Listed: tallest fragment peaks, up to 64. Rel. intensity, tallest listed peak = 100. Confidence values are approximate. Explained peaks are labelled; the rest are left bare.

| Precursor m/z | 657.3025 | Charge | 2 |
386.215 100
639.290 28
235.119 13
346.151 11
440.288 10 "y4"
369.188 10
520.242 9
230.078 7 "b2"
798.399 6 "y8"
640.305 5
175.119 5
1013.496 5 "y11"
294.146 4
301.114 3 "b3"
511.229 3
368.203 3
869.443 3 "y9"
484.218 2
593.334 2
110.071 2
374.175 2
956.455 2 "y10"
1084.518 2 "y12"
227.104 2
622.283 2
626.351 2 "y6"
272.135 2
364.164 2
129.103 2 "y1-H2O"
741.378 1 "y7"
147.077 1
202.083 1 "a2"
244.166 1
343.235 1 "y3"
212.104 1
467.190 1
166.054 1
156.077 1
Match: NDAGSAGN[+0.9840]GEPPVK
Probability correct: 0.98
Modifications: deamidation on N8
Intensity explained: 17%
Bonds covered: 9 of 13
Source protein: Hydroxysteroid dehydrogenase-like protein 2 (hsdl2, Q6P5L8)
Location: 348-361
Stretches of unproven order: N1-D2, G9-E10, P12-K14

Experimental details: Sample from Danio rerio. Conditions of this sample: material: gut; genotype: wild type. The protease used was trypsin. Instrument: Orbitrap Exploris 480; fragmentation: HCD.